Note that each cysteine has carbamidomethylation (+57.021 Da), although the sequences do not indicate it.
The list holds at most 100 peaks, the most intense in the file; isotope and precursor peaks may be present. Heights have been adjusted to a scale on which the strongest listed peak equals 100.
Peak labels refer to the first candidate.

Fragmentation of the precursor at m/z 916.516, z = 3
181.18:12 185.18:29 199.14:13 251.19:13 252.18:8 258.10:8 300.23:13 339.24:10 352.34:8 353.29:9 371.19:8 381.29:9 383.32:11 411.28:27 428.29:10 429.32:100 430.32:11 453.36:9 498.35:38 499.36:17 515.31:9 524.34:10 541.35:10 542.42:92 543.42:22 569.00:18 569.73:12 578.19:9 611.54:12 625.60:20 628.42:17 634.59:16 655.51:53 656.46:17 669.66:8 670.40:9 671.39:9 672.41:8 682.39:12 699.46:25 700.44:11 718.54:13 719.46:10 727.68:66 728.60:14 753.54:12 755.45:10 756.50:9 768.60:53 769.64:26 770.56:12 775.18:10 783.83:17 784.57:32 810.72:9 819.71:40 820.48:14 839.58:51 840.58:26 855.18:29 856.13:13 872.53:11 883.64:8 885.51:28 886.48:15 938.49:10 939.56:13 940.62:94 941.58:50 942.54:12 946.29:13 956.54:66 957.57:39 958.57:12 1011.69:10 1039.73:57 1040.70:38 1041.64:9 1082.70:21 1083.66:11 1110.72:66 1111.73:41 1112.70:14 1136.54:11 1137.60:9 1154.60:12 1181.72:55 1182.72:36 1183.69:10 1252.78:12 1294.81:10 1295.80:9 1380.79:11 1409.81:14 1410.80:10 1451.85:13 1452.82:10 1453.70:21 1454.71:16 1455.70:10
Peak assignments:
y1	185.18
y3	429.32
y4	542.42
y5	655.51
y6	768.60
y7	839.58
y8	940.62
y9	1039.73
y10	1110.72
y11	1181.72
y12	1294.81
y13	1409.81
b2	251.19
b3	352.34
b4	515.31
b5	628.42
b6	699.46
b8	885.51
b9	956.54
b11	1154.60
b12^2	634.59
b14	1453.70
b14^2	727.68
b16^2	819.71
b17^2	855.18
y3-H2O	411.28
y4-H2O	524.34
b9-H2O	938.49
b14-H2O^2	718.54
y3+i	430.32
y4+i	543.42
y5+i	656.46
b6+i	700.44
y6+i	769.64
y7+i	840.58
b8+i	886.48
y8+i	941.58
b9+i	957.57
y9+i	1040.70
y10+i	1111.73
y11+i	1182.72
y12+i	1295.80
y13+i	1410.80
b14+i	1454.71
First choice: LHTYLAGEAPTLADLAAVTALLLPFR(+10.01) (0.99)
Modified residues: a heavy SILAC label on R26
Formula: C122[13C]6H205N27[15N]4O35
Monoisotopic mass: 2746.5297 Da
Matched intensity: 68%
Protein match: Valine--tRNA ligase (VARS1, P26640)
Location: 148-173
Observed mass: 2746.526 Da
Order not fixed by the main ion series: L1-H2, G7-E8, P10-T11, P24-F25

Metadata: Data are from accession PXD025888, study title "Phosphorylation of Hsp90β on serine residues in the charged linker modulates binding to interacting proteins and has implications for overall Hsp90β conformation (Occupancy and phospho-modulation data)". Sampled organism(s): Homo sapiens. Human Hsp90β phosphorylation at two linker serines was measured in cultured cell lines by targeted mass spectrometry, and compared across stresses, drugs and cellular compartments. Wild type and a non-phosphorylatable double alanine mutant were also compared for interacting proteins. The spectra were recorded on Orbitrap Fusion. Fragment tolerance: 0.5 m/z.